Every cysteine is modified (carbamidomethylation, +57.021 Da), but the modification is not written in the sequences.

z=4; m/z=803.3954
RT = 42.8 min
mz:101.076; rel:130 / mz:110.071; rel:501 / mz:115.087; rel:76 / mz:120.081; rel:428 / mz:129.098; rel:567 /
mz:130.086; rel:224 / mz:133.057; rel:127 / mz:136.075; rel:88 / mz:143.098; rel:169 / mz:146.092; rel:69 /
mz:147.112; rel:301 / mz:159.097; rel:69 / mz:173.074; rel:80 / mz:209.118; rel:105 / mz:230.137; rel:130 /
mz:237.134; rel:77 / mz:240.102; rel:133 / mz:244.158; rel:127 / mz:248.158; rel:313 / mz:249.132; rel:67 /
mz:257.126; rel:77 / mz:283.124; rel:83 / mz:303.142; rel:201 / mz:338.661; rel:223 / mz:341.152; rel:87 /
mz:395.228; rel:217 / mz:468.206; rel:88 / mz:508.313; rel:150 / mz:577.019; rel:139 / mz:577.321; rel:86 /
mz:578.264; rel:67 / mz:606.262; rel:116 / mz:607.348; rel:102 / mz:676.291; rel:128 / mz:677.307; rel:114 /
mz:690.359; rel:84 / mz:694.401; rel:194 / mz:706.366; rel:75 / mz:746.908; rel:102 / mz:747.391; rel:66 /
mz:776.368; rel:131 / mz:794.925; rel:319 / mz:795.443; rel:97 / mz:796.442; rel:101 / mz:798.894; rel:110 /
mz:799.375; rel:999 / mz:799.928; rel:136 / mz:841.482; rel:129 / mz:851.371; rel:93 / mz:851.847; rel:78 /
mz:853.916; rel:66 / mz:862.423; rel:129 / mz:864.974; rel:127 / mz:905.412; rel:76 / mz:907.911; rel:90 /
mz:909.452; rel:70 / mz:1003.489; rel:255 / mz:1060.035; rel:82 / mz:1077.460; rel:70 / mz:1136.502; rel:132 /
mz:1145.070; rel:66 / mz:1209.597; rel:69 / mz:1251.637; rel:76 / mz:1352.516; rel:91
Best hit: QQTQHAVEGDCDIHVLKQD[Dehydrated]GQFSVLFTK
P(correct): 0.85
Modifications: dehydration on D19
Theoretical neutral mass: 3209.5564 Da
Share of listed intensity explained: 50%
Cleavages seen: 15 of 27
From protein: Alpha-2-HS-glycoprotein (AHSG, P12763)
Residues: 104-131
Measured neutral mass: 3209.552 Da
Order not fixed by the main ion series: T3-V7, G9-D10, C11-I13, Q18-Q21, S23-V24
Annotation: y1 147.11, y2 248.16, y3 395.23, y4 508.31, y6 694.40, y7 841.48, y11 1251.64, y12 2+ 690.36, y13 2+ 746.91, y14 2+ 796.44, y15 2+ 864.97, y18 3+ 706.37, y20 2+ 1145.07, y21 2+ 1209.60, b2 257.13, y1-NH3 130.09, b2-NH3 240.10, b3-NH3 341.15, b5-NH3 606.26, b5-H2O 2+ 303.14, b6-NH3 677.31, b6-H2O 2+ 338.66, b7-NH3 776.37, b8-NH3 905.41, b10-NH3 1077.46, b12-NH3 1352.52, b15-NH3 2+ 851.37, b16-NH3 2+ 907.91, precursor-H2O 4+ 798.89, int(HV) 237.13, imm H 110.07, imm F 120.08

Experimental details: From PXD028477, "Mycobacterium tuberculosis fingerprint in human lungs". Species listed for the study: Homo sapiens and Mycobacterium tuberculosis H37Rv. Recorded for this sample: material: exhaled breath condensate; extract: total protein, trypsin digest. Protease for the digest: trypsin. Measurements were performed with Q Exactive HF-X as the instrument.